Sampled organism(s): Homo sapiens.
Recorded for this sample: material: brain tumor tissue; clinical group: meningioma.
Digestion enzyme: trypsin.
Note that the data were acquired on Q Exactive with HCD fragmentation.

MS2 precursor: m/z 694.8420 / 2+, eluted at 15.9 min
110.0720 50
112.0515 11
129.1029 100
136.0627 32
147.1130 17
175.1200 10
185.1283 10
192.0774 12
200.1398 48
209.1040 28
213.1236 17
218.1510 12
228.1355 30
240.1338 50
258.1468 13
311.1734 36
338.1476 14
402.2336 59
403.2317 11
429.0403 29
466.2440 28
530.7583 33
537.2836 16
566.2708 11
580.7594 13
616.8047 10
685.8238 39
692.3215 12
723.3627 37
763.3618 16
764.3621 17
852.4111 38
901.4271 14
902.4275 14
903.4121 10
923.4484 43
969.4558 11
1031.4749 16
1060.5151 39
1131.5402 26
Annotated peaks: 147.1130 [y1 +K]; 218.1510 [y2 +A]; 402.2336 [y4 +PS]; 723.3627 [y7 +GYT]; 852.4111 [y8 +E]; 923.4484 [y9 +A]; 1060.5151 [y10 +H]; 530.7583 [y10 2+]; 1131.5402 [y11 +A]; 566.2708 [y11 2+]; 616.8047 [y12 2+ +T]; 258.1468 [b2 +[Carbamidomethyl]-VT]; 466.2440 [b4 +AH]; 537.2836 [b5 +A]; 200.1398 [y2-H2O]; 240.1338 [b2-H2O]; 311.1734 [b3-H2O]; 969.4558 [b9-H2O]; 129.1029 [a1]; 209.1040 [int AH]; 338.1476 [int HAE]; 110.0720 [Imm-H]
Sequences that fit:
  [Carbamidomethyl]-VTAHAEGYTPSAK [85%]
Modifications: carbamidomethylation on the N-terminus
Formula: C60H93N17O21
Intensity explained: 69%
Source protein: Adipocyte enhancer-binding protein 1 (AEBP1, Q8IUX7)
Position in protein: 953-965